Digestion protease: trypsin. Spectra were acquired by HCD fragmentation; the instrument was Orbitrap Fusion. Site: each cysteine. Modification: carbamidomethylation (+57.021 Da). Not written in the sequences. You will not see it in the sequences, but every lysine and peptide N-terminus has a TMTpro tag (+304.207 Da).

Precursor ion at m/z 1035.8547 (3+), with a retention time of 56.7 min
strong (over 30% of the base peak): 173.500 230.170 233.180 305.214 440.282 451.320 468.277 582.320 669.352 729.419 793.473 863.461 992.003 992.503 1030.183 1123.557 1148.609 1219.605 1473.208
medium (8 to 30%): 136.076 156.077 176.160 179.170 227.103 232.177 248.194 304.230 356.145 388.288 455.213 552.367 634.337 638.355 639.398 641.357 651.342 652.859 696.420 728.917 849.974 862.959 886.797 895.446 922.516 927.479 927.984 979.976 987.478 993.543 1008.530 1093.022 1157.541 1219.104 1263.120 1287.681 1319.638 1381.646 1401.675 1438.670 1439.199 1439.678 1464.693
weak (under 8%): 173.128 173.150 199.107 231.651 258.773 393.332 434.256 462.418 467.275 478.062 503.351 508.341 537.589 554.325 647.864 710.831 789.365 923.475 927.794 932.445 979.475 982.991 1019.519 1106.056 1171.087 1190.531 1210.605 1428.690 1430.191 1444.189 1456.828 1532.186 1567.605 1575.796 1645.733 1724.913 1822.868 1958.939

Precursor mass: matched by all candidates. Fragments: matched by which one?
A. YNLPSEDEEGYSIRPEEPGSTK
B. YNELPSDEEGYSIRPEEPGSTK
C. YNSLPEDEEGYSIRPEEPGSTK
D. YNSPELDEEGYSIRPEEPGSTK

YNSPELDEEGYSIRPEEPGSTK (D). How many b and y ions does each candidate match? 21 for A, 21 for B, 22 for C and 24 for D.

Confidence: 99%
Ions assigned:
y1 +K 451.320
y2 +T 552.367
y3 +S 639.398
y4 +G 696.420
y5 +P 793.473
y6 +E 922.516
y8 +PE 1148.609
y9++ +R 652.859
y13 1724.913
y13++ 862.959
y14++ +E 927.479
y15++ +E 992.003
y17++ +LD 1106.056
y19++ +PE 1219.104
y21++ +NS 1319.638
b1 +Y 468.277
b2 +N 582.320
b3 +S 669.352
b5 +PE 895.446
b6 +L 1008.530
b7 +D 1123.557
b9 +EE 1381.646
b10 +G 1438.670
b14++ 979.475
y9-NH3 1287.681
y15-H2O++ 982.991
b3-H2O 651.342
a1 440.282
a2 554.325
a3 641.357
precursor-NH3+++ 1030.183
PE-CO internal 199.107
PE internal 227.103
PEE internal 356.145
PELD internal 455.213
imm Y 136.076
intact tag 305.214
y13++ 13C 863.461
y14++ 13C 927.984
b14++ 13C 979.976
y15++ 13C 992.503
b10 13C 1439.678